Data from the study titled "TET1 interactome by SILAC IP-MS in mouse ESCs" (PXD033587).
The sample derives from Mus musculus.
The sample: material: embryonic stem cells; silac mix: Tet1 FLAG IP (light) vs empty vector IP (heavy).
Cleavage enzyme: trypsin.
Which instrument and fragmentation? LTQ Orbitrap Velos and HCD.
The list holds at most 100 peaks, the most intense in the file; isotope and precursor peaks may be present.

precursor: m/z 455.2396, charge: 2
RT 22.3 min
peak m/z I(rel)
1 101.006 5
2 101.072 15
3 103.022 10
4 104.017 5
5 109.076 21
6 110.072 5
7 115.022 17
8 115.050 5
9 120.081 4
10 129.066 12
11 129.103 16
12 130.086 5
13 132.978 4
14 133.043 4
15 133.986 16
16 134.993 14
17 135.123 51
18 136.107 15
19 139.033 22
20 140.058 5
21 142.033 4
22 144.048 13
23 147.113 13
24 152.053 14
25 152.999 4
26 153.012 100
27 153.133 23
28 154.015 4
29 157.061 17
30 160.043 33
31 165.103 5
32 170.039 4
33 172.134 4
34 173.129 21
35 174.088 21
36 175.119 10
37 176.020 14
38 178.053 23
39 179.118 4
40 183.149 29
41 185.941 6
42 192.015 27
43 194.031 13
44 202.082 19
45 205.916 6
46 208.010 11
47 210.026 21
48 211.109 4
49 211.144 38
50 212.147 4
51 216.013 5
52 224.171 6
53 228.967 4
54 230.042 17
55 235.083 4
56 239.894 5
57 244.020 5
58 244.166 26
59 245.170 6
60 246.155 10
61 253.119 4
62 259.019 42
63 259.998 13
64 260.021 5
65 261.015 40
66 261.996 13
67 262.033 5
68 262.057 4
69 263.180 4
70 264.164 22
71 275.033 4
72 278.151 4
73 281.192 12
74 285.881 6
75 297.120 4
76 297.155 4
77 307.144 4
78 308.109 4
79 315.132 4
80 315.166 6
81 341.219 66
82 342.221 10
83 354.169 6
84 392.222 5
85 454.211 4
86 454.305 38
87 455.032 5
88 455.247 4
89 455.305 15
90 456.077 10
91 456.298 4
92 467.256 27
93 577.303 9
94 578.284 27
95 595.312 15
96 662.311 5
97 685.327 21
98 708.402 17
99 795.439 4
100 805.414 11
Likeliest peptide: NSLQGEQK(+6) (secure, 99%)
Modified residues: a heavy SILAC label on K8
Mass error: -1.4 ppm
Bonds covered: 5 of 7
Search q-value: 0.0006
Protein match: Probable helicase senataxin (Setx, A2AKX3)
Protein positions: 1089-1096
Protein's organism: Mus musculus
Precursor neutral mass: 908.465 Da
Peaks accounted for: 135.123 is y1-18; 467.256 is y4; 578.284 is y5-17; 153.133 is y1; 264.164 is y2-17; 174.088 is a2; 202.082 is b2; 708.402 is y6; 101.072 is imm(Q); 136.107 is y1-17; 595.312 is y5; 281.192 is y2; 577.303 is y5-18; 315.166 is b3; 392.222 is y3-18; 297.155 is b3-18; 263.180 is y2-18